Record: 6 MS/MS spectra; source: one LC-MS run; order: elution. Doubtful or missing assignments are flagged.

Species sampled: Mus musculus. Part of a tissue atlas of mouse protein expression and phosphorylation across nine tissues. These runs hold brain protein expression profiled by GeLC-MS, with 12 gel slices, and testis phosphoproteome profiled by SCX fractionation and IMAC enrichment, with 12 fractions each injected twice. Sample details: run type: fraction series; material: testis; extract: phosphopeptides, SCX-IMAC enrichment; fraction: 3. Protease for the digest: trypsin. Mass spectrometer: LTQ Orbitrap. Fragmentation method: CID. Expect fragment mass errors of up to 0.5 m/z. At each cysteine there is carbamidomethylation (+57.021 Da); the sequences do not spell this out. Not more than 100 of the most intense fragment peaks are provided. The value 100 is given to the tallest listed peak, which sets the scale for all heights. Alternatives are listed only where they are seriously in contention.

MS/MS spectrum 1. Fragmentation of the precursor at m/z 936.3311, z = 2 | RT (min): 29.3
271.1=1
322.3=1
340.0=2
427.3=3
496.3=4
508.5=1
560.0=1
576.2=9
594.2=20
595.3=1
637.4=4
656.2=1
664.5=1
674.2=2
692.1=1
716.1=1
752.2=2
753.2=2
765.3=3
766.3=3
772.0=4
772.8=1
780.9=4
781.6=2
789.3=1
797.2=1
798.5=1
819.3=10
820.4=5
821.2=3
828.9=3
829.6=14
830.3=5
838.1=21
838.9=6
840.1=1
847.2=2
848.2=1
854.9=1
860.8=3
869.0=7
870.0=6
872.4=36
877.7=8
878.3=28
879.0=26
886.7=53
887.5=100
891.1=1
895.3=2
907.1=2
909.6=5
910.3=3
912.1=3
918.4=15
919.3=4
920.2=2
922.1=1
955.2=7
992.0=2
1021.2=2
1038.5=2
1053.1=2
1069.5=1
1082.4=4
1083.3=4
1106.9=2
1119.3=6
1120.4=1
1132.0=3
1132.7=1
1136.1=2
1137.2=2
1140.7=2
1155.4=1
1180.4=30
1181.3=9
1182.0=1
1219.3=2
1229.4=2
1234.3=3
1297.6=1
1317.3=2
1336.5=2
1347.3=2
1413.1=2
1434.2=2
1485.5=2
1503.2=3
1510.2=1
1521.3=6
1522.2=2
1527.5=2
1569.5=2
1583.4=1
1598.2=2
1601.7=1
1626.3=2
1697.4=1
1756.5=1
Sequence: RNS[+79.9663]SS[+79.9663]PPS[+79.9663]PSSMNQR - more likely than not / RNSS[+79.9663]S[+79.9663]PPS[+79.9663]PSSMNQR - less likely
Identified fragments for the leading candidate: 819.3 y7+; 1083.3 y9+; 1180.4 y10+; 1082.4 y10-H3PO4+; 1336.5 y12-H3PO4+; 340.0 b3-H3PO4+; 427.3 b4-H3PO4+; 594.2 b5-H3PO4+; 772.0 b6-NH3+; 955.2 b8-H3PO4+; 1219.3 b10-H2O+; 887.5 precursor-H3PO4++; 595.3 b5-H3PO4+ isotope; 820.4 y7+ isotope; 1181.3 y10+ isotope

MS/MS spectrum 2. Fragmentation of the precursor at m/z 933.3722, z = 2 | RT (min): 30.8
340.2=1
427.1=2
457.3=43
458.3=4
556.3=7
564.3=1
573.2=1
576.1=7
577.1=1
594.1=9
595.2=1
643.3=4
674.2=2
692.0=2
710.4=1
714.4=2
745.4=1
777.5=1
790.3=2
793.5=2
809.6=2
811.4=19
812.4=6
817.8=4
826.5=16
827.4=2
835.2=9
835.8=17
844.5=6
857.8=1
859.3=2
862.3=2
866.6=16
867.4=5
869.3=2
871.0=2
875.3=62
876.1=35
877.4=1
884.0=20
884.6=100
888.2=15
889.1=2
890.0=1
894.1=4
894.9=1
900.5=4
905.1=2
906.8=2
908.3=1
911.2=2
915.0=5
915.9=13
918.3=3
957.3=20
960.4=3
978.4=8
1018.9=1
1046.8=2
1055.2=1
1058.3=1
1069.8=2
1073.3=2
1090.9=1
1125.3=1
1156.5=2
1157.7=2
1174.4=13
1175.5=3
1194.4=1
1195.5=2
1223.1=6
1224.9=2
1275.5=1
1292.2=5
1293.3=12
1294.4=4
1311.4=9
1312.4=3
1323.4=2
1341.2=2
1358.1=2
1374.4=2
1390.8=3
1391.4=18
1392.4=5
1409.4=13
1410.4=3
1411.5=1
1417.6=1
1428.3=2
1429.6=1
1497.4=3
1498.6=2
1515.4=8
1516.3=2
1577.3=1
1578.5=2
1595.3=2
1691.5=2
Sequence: RNS[+79.9663]SS[+79.9663]PVS[+79.9663]PASVPGQR - more likely than not / RNSS[+79.9663]S[+79.9663]PVS[+79.9663]PASVPGQR - less likely
Identified fragments for the leading candidate: 457.3 y4+; 556.3 y5+; 643.3 y6+; 811.4 y8+; 978.4 y9+; 1174.4 y11+; 1595.3 y14+; 692.0 b5+; 888.2 b7+; 1409.4 b12+; 793.5 y8-H2O+; 960.4 y9-H2O+; 1497.4 y14-H3PO4+; 340.2 b3-H3PO4+; 427.1 b4-H3PO4+; 594.1 b5-H3PO4+; 790.3 b7-H3PO4+; 957.3 b8-H3PO4+; 1125.3 b10-H3PO4+; 1293.3 b11-NH3+; 1311.4 b12-H3PO4+; 1391.4 b12-H2O+; 884.6 precursor-H3PO4++; 458.3 y4+ isotope; 595.2 b5-H3PO4+ isotope; 812.4 y8+ isotope; 889.1 b7+ isotope; 1175.5 y11+ isotope; 1294.4 b11-NH3+ isotope; 1312.4 b12-H3PO4+ isotope; 1498.6 y14-H3PO4+ isotope

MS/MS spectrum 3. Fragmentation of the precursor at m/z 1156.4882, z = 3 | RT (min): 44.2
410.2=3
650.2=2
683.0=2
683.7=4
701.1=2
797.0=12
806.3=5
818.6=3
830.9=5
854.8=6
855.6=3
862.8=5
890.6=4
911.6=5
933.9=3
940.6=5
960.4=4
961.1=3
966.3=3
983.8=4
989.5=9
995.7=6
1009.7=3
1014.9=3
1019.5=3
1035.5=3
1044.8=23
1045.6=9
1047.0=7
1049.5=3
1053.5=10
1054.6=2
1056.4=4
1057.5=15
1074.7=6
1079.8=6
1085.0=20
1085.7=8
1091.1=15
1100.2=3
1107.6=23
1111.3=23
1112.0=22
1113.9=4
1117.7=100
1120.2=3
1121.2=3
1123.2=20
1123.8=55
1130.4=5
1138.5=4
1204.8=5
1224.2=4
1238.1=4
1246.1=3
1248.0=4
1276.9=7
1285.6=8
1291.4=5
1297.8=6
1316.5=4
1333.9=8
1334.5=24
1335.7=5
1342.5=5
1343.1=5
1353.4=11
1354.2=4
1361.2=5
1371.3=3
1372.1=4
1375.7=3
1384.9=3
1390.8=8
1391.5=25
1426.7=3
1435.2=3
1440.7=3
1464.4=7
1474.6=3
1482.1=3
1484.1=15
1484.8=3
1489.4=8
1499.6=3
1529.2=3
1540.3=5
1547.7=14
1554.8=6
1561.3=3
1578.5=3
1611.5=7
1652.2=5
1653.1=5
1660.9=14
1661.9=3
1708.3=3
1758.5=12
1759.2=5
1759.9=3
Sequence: SGS[+79.9663]GMSVISSSSVDQRLPEEPSS[+79.9663]EDEQQPEK at M+1 - less likely / SGS[+79.9663]GMSVISSSSVDQRLPEEPS[+79.9663]SEDEQQPEK at M+1 - less likely / S[+79.9663]GSGMSVISSSSVDQRLPEEPSS[+79.9663]EDEQQPEK at M+1 - less likely / S[+79.9663]GSGMSVISSSSVDQRLPEEPS[+79.9663]SEDEQQPEK at M+1 - less likely
Identified fragments for the leading candidate: 1353.4 y11+; 989.5 y16++; 1053.5 y17++; 1334.5 y23++; 1440.7 y25++; 1489.4 b15+; 1758.5 b17+; 1057.5 b20++; 1660.9 b30++; 1112.0 y19-H3PO4++; 1285.6 y23-H3PO4++; 1529.2 y28-H3PO4++; 830.9 b17-H3PO4++; 1044.8 y17-NH3++ or y17-H2O++; 1123.8 precursor-H3PO4+++; 1354.2 y11+ isotope

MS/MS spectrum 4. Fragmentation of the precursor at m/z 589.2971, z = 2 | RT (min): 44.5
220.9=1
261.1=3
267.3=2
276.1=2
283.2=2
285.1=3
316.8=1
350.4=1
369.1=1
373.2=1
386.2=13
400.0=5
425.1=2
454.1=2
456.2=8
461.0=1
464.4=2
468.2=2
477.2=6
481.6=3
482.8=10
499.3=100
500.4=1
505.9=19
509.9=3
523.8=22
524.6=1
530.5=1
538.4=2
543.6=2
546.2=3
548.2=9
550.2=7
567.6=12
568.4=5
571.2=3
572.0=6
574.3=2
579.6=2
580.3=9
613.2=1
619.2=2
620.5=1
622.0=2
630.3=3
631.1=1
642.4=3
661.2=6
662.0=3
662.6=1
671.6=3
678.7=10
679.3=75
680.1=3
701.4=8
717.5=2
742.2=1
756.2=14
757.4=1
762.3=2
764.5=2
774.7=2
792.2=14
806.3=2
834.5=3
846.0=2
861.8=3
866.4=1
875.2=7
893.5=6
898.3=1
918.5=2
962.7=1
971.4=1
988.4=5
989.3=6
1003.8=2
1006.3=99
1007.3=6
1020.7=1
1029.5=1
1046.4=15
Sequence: [+43.0058]-KITISDCGQL - highly likely
Identified fragments: 477.2 y4+; 679.3 y6+; 792.2 y7+; 893.5 y8+; 1006.3 y9+; 285.1 b2+; 386.2 b3+; 499.3 b4+; 701.4 b6+; 918.5 b8+; 1046.4 b9+; 523.8 b9++; 661.2 y6-H2O+; 988.4 y9-H2O+; 267.3 b2-H2O+; 568.4 b5-H2O+; 580.3 precursor-H2O++; 500.4 b4+ isotope; 662.0 y6-H2O+ isotope; 680.1 y6+ isotope; 1007.3 y9+ isotope

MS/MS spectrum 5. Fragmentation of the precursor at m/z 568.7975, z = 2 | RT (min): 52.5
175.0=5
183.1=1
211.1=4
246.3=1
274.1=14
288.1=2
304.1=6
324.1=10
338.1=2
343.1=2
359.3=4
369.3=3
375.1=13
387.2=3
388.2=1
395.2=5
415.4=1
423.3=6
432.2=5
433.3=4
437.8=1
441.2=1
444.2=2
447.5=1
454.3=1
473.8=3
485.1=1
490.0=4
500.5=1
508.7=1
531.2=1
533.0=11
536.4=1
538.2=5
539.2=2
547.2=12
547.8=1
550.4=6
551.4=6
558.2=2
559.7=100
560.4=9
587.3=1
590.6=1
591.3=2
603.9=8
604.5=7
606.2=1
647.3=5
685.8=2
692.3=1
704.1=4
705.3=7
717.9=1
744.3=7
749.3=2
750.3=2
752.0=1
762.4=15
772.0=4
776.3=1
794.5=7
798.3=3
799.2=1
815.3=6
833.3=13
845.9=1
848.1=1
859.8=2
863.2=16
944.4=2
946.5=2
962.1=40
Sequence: [+43.0058]-FIAGTGCLVR - highly likely
Identified fragments: 175.0 y1+; 274.1 y2+; 387.2 y3+; 547.2 y4+; 705.3 y6+; 762.4 y7+; 833.3 y8+; 946.5 y9+; 473.8 y9++; 304.1 b2+; 375.1 b3+; 432.2 b4+; 533.0 b5+; 863.2 b8+; 962.1 b9+; 369.3 y3-H2O+; 744.3 y7-H2O+; 815.3 y8-H2O+; 559.7 precursor-H2O++; 388.2 y3+ isotope

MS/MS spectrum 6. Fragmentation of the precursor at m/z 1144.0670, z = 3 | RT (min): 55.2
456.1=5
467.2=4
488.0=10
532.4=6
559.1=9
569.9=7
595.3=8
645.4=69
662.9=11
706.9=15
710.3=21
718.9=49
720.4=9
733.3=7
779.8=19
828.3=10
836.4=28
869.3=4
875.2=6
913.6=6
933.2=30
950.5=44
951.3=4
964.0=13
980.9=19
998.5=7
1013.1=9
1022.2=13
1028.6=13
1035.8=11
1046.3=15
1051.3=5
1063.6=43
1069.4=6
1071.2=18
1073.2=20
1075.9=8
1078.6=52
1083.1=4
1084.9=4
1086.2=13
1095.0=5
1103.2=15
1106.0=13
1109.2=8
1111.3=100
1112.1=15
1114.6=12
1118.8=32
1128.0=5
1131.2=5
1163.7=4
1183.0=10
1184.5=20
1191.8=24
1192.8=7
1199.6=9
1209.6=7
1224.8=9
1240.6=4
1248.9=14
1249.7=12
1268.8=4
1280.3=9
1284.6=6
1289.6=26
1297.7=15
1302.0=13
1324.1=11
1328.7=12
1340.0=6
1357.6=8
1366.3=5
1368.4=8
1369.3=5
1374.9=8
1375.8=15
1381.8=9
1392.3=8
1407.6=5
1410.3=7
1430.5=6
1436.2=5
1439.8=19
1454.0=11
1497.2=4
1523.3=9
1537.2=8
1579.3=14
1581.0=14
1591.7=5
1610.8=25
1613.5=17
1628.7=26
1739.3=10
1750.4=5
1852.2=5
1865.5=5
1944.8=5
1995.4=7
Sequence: WTS[+79.9663]DEEDKS[+79.9663]S[+79.9663]DDDDEFPELNGPFCAER - about even / WT[+79.9663]SDEEDKS[+79.9663]S[+79.9663]DDDDEFPELNGPFCAER - less likely
Identified fragments for the leading candidate: 836.4 y7+; 950.5 y8+; 1063.6 y9+; 532.4 y9++; 1289.6 y11+; 645.4 y11++; 718.9 y12++; 1302.0 y21++; 828.3 b6+; 1750.4 b13+; 1865.5 b14+; 933.2 b14++; 1184.5 b18++; 1374.9 b22++; 1628.7 b26++; 1357.6 y22-H2O++; 1523.3 y25-H3PO4++; 1248.9 b20-H3PO4++; 1439.8 y24-H3PO4++ or b23-H2O++